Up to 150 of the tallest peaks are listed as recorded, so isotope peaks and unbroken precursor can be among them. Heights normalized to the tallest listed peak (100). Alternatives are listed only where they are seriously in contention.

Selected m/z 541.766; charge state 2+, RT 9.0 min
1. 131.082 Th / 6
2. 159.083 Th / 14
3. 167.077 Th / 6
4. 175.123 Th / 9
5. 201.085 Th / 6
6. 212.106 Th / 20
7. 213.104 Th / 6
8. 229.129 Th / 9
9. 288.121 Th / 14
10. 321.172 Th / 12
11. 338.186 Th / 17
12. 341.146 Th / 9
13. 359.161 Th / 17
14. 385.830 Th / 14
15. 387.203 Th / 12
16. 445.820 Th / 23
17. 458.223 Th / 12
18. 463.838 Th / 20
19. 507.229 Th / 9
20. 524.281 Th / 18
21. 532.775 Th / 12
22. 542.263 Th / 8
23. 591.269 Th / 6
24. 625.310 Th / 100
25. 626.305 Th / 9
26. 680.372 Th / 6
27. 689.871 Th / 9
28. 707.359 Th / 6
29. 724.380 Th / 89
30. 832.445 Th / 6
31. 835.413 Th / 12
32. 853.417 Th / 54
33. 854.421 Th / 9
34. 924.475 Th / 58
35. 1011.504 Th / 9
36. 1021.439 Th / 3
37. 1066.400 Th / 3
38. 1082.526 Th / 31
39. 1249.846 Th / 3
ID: ASAEVTWYR
ID confidence: high, 99%
Molecular formula: C49H71N13O15
Matched intensity: 69%
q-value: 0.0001
Source protein: Titin (A0A8P4FY84)
Residues: 5220-5228
Measured neutral mass: 1081.517 Da
Order taken from the database: T6-W7
Peak assignments: 131.082 -> a2; 175.123 -> y1; 212.106 -> b3-H2O; 288.121 -> int. SAE; 338.186 -> y2; 341.146 -> b4-H2O; 359.161 -> b4; 387.203 -> int. VTW; 458.223 -> b5; 507.229 -> y3-NH3; 532.775 -> parent-H2O++; 625.310 -> y4; 707.359 -> y5-NH3; 724.380 -> y5; 835.413 -> y6-H2O; 853.417 -> y6; 854.421 -> y6 isotope; 924.475 -> y7; 1011.504 -> y8

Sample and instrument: Source organism: Dicentrarchus labrax. Conditions of this sample: run type: pooled QC. The proteins underwent trypsin digestion. Instrument of acquisition: TripleTOF 5600.